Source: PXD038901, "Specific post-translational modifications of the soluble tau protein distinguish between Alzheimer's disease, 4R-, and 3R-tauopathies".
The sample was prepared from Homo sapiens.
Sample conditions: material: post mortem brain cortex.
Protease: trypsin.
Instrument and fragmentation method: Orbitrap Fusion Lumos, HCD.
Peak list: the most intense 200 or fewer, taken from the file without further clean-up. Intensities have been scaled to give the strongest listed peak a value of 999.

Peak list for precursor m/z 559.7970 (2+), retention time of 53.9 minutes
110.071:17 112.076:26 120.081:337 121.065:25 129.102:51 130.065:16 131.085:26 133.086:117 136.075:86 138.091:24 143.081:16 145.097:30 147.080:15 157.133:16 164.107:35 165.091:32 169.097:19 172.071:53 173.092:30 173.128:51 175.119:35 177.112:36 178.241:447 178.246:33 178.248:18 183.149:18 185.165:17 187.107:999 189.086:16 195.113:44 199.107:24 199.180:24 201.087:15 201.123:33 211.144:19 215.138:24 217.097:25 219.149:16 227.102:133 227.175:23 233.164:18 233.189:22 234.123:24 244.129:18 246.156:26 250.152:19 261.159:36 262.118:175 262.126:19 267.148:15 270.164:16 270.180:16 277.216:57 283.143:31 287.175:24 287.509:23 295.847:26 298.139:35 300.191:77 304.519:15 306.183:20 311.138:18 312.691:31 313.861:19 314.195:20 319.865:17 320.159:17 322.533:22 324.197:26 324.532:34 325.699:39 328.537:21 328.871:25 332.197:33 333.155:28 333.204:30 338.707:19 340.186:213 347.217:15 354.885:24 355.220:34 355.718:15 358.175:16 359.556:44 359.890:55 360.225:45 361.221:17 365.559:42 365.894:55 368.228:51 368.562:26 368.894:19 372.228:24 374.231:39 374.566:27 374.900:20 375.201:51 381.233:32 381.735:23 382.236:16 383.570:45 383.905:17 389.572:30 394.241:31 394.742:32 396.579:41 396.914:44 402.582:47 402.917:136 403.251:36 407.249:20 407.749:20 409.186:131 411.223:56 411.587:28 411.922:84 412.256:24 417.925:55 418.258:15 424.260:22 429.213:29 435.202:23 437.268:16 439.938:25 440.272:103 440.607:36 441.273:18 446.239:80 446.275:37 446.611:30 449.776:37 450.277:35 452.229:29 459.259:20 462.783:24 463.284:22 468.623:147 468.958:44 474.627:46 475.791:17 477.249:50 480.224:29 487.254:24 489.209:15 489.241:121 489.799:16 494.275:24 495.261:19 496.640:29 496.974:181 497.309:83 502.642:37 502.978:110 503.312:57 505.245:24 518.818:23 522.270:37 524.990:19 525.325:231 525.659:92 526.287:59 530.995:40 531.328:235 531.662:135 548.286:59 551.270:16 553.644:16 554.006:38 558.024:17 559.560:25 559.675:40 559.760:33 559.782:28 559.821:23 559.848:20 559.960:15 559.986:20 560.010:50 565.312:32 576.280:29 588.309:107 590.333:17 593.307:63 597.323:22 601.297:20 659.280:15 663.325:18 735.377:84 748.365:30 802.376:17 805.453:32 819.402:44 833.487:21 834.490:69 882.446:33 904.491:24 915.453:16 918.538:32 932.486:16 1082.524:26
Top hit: FNFLAPELPA (prob. 99%)
Modified residues: none
Chemical formula: C55H79N11O14
Intensity explained: 27%
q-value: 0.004
Neutral mass: 1117.579 Da
Annotated peaks: y2 187.107 | y3 300.191 | y5 526.287 | y6 597.323 | b2 262.118 | b3 409.186 | b4 522.270 | b5 593.307 | b7 819.402 | b8 932.486 | y2-H2O 169.097 | y4-H2O 411.223 | b4-NH3 505.245 | b5-NH3 576.280 | b7-NH3 802.376 | b8-NH3 915.453 | a2 234.123 | a4 494.275 | a5 565.312 | a8 904.491 | internal-APE 298.139 | internal-FLA 332.197 | internal-PEL 340.186 | internal-NFL 375.201 | internal-NFLA 446.239 | imm. F 120.081